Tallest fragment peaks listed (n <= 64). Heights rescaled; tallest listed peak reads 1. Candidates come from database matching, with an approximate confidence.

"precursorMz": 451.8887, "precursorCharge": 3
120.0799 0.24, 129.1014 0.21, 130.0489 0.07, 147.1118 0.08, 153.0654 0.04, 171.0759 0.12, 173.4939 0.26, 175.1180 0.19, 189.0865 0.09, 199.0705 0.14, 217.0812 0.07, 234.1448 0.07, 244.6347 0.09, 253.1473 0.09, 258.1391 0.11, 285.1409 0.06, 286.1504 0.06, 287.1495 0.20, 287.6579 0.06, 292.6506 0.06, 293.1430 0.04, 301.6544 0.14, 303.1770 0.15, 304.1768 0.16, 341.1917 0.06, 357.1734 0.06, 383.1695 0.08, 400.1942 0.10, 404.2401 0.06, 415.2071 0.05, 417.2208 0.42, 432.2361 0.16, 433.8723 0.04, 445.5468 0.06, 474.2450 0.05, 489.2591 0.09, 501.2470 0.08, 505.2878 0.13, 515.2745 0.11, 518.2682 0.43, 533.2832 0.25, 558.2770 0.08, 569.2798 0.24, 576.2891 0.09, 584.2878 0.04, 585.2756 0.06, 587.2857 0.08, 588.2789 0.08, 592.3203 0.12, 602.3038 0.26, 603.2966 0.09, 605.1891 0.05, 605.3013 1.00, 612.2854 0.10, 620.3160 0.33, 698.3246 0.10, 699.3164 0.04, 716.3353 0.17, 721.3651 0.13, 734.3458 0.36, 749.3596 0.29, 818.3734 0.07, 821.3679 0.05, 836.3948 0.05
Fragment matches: 175.1180 is y1, 303.1770 is y2, 417.2208 is y3, 518.2682 is y4, 605.3013 is y5, 734.3458 is y6, 821.3679 is y7, 304.1768 is b2, 432.2361 is b3, 533.2832 is b4, 620.3160 is b5, 749.3596 is b6, 836.3948 is b7, 286.1504 is y2-17, 400.1942 is y3-17, 501.2470 is y4-17, 587.2857 is y5-18, 588.2789 is y5-17, 716.3353 is y6-18, 287.1495 is b2-17, 415.2071 is b3-17, 515.2745 is b4-18, 258.1391 is b4-18^2, 602.3038 is b5-18, 301.6544 is b5-18^2, 818.3734 is b7-18, 404.2401 is a3, 505.2878 is a4, 592.3203 is a5, 721.3651 is a6, 171.0759 is internal-TS-18, 189.0865 is internal-TS, 199.0705 is internal-SE-18, 217.0812 is internal-SE, 120.0799 is immonium F
Sequence: FRQTSESTNQR (confidence 99%)
Calculated monoisotopic mass: 1352.6433 Da | Mass error: +0.7 ppm | Share of listed intensity explained: 72% | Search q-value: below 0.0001 | Measured neutral mass: 1352.644 Da | Residues whose order the peaks leave open: F1-R2

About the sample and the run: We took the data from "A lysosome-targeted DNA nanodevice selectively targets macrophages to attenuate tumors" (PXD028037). Taxonomy: Mus musculus. Digestion: trypsin. The fragmentation method was HCD, and the measurements were made on Orbitrap Fusion Lumos.